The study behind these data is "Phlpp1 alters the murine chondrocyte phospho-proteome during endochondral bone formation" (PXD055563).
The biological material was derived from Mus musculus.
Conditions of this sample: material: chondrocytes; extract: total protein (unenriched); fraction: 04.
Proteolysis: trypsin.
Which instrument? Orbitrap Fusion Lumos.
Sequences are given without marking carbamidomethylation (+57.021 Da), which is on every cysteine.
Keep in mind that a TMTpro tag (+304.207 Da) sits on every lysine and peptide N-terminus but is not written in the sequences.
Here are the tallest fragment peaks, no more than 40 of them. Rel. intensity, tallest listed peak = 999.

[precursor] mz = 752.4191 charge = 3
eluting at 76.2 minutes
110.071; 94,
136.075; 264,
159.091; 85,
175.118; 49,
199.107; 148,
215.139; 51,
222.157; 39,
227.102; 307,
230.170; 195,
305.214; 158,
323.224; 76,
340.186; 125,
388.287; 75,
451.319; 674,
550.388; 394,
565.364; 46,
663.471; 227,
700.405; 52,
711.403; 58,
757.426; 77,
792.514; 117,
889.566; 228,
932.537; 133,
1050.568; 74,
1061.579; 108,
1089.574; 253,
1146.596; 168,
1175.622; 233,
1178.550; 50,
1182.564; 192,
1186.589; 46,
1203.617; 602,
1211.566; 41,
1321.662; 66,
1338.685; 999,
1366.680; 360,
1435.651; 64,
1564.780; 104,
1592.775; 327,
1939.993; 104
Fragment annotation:
y1 +K 451.319
y2 +V 550.388
y3 +I 663.471
y4 +E 792.514
y5 +P 889.566
b7 1089.574
b8 +G 1146.596
b9 +G 1203.617
b10 +Y 1366.680
b12 +PE 1592.775
b4-NH3 700.405
b5-NH3 757.426
b9-NH3 1186.589
a7 1061.579
a9 1175.622
a10 1338.685
a12 1564.780
internal PE-CO 199.107
internal PE 227.102
internal PEI 340.186
Imm-Y 136.075
Imm-W 159.091
tag ion 305.214
Peptide call: RGQAGWEGGYPEIVK
Probability correct: 0.99
Molecular formula: C90[13C]14H161N23[15N]4O28
Share of listed intensity explained: 81%
Bonds covered: 8 of 14
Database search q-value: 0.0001
Organism: Mus musculus
Residues whose order the peaks leave open: R1-E7